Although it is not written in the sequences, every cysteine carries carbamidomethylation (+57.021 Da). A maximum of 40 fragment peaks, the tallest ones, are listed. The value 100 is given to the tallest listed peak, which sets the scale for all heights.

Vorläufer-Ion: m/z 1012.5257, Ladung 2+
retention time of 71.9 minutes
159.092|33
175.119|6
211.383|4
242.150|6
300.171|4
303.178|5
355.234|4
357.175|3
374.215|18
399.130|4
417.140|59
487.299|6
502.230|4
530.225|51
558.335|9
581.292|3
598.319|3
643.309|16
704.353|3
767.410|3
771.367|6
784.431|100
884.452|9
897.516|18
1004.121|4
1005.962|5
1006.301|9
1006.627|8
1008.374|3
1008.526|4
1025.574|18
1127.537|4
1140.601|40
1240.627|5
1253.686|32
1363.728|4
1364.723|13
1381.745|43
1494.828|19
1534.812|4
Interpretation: DDWLIQLDQIPEAIAQR - 99%
PTMs: none
Matched intensity: 91%
Cleavages seen: 13 of 16
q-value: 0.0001
Organism: Synechocystis sp.
Stretches of unproven order: D1-W3, P11-E12
Marked peaks:
y1	175.12
y2	303.18
y3	374.22
y4	487.30
y5	558.34
y7	784.43
y8	897.52
y9	1025.57
y10	1140.60
y11	1253.69
y12	1381.75
y13	1494.83
b3	417.14
b4	530.23
b5	643.31
b6	771.37
b7	884.45
b9	1127.54
b10	1240.63
y7-NH3	767.41
y12-H2O	1363.73
y12-NH3	1364.72
b3-H2O	399.13
a4	502.23
internal-IQ	242.15
internal-WL	300.17
internal-LIQ	355.23
internal-QLD	357.18
imm(W)	159.09

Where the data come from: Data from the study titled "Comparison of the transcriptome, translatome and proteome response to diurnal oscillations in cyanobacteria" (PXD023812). Origin (species): Synechocystis sp. PCC 6803 substr. GT-I. The study asks why oscillating transcription under day-night cycles does not translate into oscillating protein levels in cyanobacteria. Synechocystis sp. PCC 6803 was grown in a turbidostat photobioreactor under an artificial sinusoidal day-night light regime and sampled at five diurnal time points in duplicate. The runs are the shotgun proteomics layer of a transcriptome, translatome and proteome comparison. The sample was digested using trypsin. Acquisition: HCD on Q Exactive HF.